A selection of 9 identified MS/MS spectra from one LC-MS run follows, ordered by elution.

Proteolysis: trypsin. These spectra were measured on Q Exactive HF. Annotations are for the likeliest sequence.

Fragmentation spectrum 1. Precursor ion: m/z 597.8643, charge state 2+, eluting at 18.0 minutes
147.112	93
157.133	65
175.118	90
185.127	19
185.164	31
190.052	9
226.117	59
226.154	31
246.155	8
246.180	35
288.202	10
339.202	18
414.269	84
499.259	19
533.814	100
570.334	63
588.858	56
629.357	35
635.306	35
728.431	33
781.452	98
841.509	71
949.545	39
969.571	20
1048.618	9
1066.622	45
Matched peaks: y1 +K = 147.112 | y2 +V = 246.180 | y4 +PA = 414.269 | y6 +SQ = 629.357 | y7 +V = 728.431 | y8 +L = 841.509 | y9 +Q = 969.571 | y10 +P = 1066.622 | y10^2 = 533.814 | b2 +KP = 226.154 | b7 = 781.452 | b9 +PA = 949.545 | b10 +V = 1048.618 | precursor-H2O^2 = 588.858 | int(PQ) = 226.117 | int(PQL) = 339.202
Top hit: KPQLVSQPAVK (0.99)

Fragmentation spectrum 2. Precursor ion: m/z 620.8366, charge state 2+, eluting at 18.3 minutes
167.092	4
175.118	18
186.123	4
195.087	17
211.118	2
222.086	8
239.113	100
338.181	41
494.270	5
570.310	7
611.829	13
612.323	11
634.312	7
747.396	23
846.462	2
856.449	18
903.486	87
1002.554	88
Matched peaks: y1 +R = 175.118 | y5 = 634.312 | y6 +L = 747.396 | y7 +V = 846.462 | y8 +G = 903.486 | y9 +V = 1002.554 | y10^2 +H = 570.310 | b2 +TH = 239.113 | b3 +V = 338.181 | b5 +GV = 494.270 | a2 = 211.118 | precursor-H2O^2 = 611.829 | precursor-NH3^2 = 612.323
Top hit: THVGVLTEQTR (0.99)

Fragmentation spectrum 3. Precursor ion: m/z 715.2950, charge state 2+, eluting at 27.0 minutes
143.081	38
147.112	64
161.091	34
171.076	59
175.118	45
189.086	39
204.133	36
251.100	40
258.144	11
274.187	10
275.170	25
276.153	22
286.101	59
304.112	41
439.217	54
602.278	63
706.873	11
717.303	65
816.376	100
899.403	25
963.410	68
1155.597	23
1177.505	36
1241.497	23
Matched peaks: y1 +K = 147.112 | y2 +E = 276.153 | y3 +Y = 439.217 | y4 +Y = 602.278 | y5 +D = 717.303 | y6 +V = 816.376 | y7 +M[+15.9949] = 963.410 | y9 +DY = 1241.497 | b2 +ST = 189.086 | b3 +D = 304.112 | y2-H2O = 258.144 | y9-CH4SO = 1177.505 | b2-H2O = 171.076 | b3-H2O = 286.101 | a2 = 161.091
Top hit: STDYM[+15.9949]VDYYEK (0.99)

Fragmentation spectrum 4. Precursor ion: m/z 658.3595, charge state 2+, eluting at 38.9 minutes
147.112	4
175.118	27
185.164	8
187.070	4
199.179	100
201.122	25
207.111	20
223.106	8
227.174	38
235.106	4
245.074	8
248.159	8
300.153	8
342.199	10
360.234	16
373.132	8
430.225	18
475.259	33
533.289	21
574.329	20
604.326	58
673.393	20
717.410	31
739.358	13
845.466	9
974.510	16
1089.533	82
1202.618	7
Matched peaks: y1 +K = 147.112 | y2 +T = 248.159 | y5 +GEV = 533.289 | y6 +A = 604.326 | y7 +I = 717.410 | y8 +Q = 845.466 | y9 +E = 974.510 | y10 +D = 1089.533 | y11 +L = 1202.618 | b2 +LL = 227.174 | b3 +D = 342.199 | a2 = 199.179 | int(GE) = 187.070 | int(VT) = 201.122 | int(DE) = 245.074 | int(DEQ) = 373.132
Top hit: LLDEQIAGEVTK (0.99)

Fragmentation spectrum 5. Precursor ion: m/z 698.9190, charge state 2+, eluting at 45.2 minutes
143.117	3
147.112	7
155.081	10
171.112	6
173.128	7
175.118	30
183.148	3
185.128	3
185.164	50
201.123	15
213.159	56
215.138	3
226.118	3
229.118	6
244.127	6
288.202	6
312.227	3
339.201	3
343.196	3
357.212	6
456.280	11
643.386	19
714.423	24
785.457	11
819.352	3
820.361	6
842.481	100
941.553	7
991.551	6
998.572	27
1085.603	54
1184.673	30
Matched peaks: y1 +R = 175.118 | y2 +I = 288.202 | y6 = 643.386 | y7 +A = 714.423 | y8 +A = 785.457 | y9 +G = 842.481 | y10 +V = 941.553 | y11 +G = 998.572 | y12 +S = 1085.603 | y13 +V = 1184.673 | b2 +IV = 213.159 | b3 +V = 312.227 | b5 +SG = 456.280 | a2 = 185.164 | int(AI) = 185.128 | int(VSG-H2O) = 226.118 | int(VSG) = 244.127 | int(VVSG) = 343.196
Top hit: IVVSGVGAAGNAIIR (0.99)

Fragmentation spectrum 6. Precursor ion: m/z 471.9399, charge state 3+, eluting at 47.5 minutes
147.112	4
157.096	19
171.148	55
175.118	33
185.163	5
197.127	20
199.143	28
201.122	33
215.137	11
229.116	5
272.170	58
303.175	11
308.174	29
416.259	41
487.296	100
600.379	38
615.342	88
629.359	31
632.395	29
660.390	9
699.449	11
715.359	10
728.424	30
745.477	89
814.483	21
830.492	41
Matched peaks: y1 +R = 175.118 | y2 +Q = 303.175 | y3 +L = 416.259 | y4 +A = 487.296 | y5 +L = 600.379 | y6 +V = 699.449 | y11^2 = 629.359 | b2 +GV = 157.096 | b7 = 715.359
Top hit: GVDLSKDVLALQR (0.99)

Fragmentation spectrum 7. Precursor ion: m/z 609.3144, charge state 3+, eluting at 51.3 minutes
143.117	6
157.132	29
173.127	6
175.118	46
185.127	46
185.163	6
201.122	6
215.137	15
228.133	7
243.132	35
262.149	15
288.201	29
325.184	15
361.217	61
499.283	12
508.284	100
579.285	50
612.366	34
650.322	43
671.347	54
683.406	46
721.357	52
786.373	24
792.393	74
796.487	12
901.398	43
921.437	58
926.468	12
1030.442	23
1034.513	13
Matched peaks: y1 +R = 175.118 | y2 +S = 262.149 | y3 +V = 361.217 | y4 +F = 508.284 | y5 +Y = 671.347 | y6 +D = 786.373 | y7 +D = 901.398 | y8 +E = 1030.442 | b4 = 499.283 | b5 +I = 612.366 | b6 +A = 683.406 | b7 +L = 796.487 | int(IA-CO) = 157.132 | int(IA) = 185.127 | int(LE-CO) = 215.137 | int(LE) = 243.132
Top hit: KLEQIALEDDYFVSR (0.99)

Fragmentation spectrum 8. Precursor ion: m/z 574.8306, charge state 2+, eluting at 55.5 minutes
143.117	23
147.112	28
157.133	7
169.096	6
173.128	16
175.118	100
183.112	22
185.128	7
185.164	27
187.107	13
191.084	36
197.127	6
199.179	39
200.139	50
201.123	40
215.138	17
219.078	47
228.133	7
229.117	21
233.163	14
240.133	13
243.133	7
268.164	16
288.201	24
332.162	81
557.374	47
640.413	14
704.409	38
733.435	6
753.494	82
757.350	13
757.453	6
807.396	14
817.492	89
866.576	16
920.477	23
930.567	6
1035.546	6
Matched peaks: y1 +R = 175.118 | y2 +I = 288.201 | y5 +GLV = 557.374 | y6 +M[+15.9949] = 704.409 | y7 +L = 817.492 | y8 +I = 930.567 | b2 +M[+15.9949]A = 219.078 | b3 +I = 332.162 | y6-CH4SO = 640.413 | y7-CH4SO = 753.494 | y8-CH4SO = 866.576 | b3-CH4SO = 268.164 | a2 = 191.084 | int(AI-CO) = 157.133 | int(AI) = 185.128
Top hit: M[+15.9949]AILM[+15.9949]GLVIR (0.95)

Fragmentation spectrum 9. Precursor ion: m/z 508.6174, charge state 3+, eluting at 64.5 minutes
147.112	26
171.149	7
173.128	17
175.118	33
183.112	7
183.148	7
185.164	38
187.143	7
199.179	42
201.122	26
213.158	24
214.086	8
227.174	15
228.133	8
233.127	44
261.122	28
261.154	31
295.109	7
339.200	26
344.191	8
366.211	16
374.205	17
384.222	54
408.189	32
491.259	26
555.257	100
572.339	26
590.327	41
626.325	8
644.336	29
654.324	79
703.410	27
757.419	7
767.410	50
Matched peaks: y1 +K = 147.112 | y2 +N = 261.154 | y3 +M[+15.9949] = 408.189 | y4 +F = 555.257 | y5 +V = 654.324 | y6 +I = 767.410 | b2 +QV = 228.133 | b4 +GV = 384.222 | b6 +PY = 644.336 | b7 +I = 757.419 | y3-CH4SO = 344.191 | y4-CH4SO = 491.259 | y5-CH4SO = 590.327 | y6-CH4SO = 703.410 | b4-H2O = 366.211 | b6-H2O = 626.325 | int(IV-CO) = 185.164 | int(II-CO) = 199.179 | int(IV) = 213.158 | int(II) = 227.174 | int(PY-CO) = 233.127 | int(PY) = 261.122 | int(FM[+15.9949]) = 295.109 | int(PYI) = 374.205
Top hit: QVGVPYIIVFM[+15.9949]NK (0.99)